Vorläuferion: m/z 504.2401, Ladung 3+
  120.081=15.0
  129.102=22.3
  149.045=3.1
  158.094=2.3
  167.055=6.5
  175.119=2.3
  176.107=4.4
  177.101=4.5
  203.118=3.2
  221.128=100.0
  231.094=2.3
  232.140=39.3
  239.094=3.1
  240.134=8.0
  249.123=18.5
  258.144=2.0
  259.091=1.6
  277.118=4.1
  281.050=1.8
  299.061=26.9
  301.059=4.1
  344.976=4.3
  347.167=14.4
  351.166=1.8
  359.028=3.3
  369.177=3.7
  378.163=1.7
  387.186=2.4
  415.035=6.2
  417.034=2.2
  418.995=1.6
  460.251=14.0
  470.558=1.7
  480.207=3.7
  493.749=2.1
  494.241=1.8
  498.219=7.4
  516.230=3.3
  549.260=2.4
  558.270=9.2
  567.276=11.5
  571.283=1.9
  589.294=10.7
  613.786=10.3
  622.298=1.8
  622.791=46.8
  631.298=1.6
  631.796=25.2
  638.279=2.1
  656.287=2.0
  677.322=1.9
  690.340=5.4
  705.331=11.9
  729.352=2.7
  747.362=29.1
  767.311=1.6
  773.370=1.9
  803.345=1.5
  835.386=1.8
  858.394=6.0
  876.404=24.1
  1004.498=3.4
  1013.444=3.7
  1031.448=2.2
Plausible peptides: {"TFEEKQ(+0.98)GTEIDGR": 0.99}
Chemical formula: C63H99N17O26 | Monoisotopic mass: 1509.6947 Da | Precursor mass error: +2.5 ppm | Source protein: Nucleolin (NCL, P19338) | Residues whose order the peaks leave open: none
Ions assigned: 120.08: imm(F); 158.09: y1-NH3; 175.12: y1; 221.13: a2; 232.14: y2; 240.13: int EK-H2O; 249.12: b2; 258.14: int EK; 259.09: int EE; 277.12: int FE; 347.17: y3; 369.18: int EEK-H2O; 378.16: b3; 387.19: int EEK; 460.25: y4; 470.56: y12 3+; 493.75: y9-H2O 2+; 494.24: y9-NH3 2+; 516.23: int EEKQ(+0.98); 558.27: y10-H2O 2+; 567.28: y10 2+; 571.28: y5-H2O; 589.29: y5; 622.79: y11-H2O 2+; 631.80: y11 2+; 690.34: y6; 705.33: y12 2+; 729.35: y7-H2O; 747.36: y7; 858.39: y8-H2O; 876.40: y8; 1004.50: y9

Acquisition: The sample originates from Homo sapiens. Proteolytic enzyme: trypsin. MS/MS fragmentation: HCD.